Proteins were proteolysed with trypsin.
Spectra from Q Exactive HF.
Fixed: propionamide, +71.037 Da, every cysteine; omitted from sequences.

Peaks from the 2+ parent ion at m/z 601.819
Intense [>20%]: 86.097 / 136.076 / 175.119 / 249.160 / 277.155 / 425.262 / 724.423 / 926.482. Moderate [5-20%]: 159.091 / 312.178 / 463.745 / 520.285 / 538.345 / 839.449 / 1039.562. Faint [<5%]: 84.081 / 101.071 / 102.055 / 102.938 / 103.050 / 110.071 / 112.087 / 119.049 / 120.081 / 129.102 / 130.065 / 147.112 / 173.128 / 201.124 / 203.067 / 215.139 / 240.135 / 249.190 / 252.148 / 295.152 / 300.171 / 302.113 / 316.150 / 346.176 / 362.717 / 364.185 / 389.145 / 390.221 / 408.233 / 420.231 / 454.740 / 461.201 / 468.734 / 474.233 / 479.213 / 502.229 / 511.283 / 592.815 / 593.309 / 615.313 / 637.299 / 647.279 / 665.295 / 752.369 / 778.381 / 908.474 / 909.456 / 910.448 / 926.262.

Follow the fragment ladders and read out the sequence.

Precursor m/z = 601.819, charge = 2+, neutral mass = 1201.623 Da.

Reading the y ions from the C-terminus, with water plus a proton (19.018) as the start:
y1 175.119: +156.101 = R
y2 312.178: +137.059 = H
y3 425.262: +113.084 = L/I
y4 538.345: +113.083 = L/I
y5 724.423: +186.078 = W
y6 839.449: +115.026 = D
y7 926.482: +87.033 = S
y8 1039.562: +113.080 = L/I
The whole peptide (MH+) lies 163.07 above the last y ion, matching Y

Beginning at a proton (1.007), read the b ions from the N-terminus:
b2 277.155: +276.148 = a gap that may be L/I + Y (this step gives no order)
b3 364.185: +87.030 = S
b4 479.213: +115.028 = D
b5 665.295: +186.082 = W
b6 778.381: +113.086 = L/I
Last b -> MH+ - H2O (whole peptide): 406.24 = residues not identified by this step

The matched peptide is YLSDWILHR, calculated mass 1201.624 Da. The steps do not tell L from I, so the letters chosen there are not shown by the ladders.

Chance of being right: 0.99
Labelled peaks:
175.119,y1
312.178,y2
425.262,y3
538.345,y4
724.423,y5
362.717,y5^2
839.449,y6
420.231,y6^2
926.482,y7
463.745,y7^2
1039.562,y8
520.285,y8^2
277.155,b2
364.185,b3
479.213,b4
665.295,b5
778.381,b6
295.152,y2-NH3
408.233,y3-NH3
908.474,y7-H2O
909.456,y7-NH3
454.740,y7-H2O^2
511.283,y8-H2O^2
346.176,b3-H2O
461.201,b4-H2O
647.279,b5-H2O
249.160,a2
637.299,a5
592.815,precursor-H2O^2
593.309,precursor-NH3^2
173.128,LS-CO internal
201.124,LS internal
203.067,SD internal
300.171,WI internal
302.113,DW internal
316.150,LSD internal
389.145,SDW internal
502.229,LSDW internal
86.097,imm L/I
110.071,imm H
112.087,imm R-NH3
136.076,imm Y
159.091,imm W